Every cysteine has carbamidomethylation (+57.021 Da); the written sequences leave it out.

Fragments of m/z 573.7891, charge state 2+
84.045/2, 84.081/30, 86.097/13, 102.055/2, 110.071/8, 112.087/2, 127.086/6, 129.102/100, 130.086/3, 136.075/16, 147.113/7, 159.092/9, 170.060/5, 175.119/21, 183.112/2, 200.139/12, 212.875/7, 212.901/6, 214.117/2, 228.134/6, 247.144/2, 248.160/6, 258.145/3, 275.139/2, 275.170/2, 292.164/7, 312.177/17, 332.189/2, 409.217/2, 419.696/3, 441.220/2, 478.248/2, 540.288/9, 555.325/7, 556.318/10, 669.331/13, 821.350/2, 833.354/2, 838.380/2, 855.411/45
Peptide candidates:
1) YKWEVEHR: 99%
PTMs: none | Elemental formula: C53H75N15O14 | Monoisotopic mass: 1145.5618 Da | Cleavages seen: 6 of 7 | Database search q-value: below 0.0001 | Taxon: Dreissena polymorpha | Residues whose order the peaks leave open: Y1-K2
Peak assignments:
m/z 855.411: y6
m/z 84.081: immonium K-NH3
m/z 175.119: y1
m/z 312.177: y2
m/z 136.075: immonium Y
m/z 669.331: y5
m/z 159.092: immonium W
m/z 540.288: y4
m/z 110.071: immonium H
m/z 292.164: b2
m/z 419.696: y6-NH3²⁺
m/z 275.139: b2-NH3
m/z 112.087: immonium R-NH3
m/z 838.380: y6-NH3
m/z 478.248: b3
m/z 84.045: immonium E-H2O
m/z 441.220: y3
m/z 102.055: immonium E

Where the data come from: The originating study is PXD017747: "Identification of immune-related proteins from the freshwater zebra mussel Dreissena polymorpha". The material is from Dreissena polymorpha. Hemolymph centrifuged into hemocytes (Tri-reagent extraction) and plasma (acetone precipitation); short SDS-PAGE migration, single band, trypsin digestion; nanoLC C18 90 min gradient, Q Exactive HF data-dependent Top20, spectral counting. The protein sample was treated with trypsin for digestion. Which instrument? Q Exactive HF.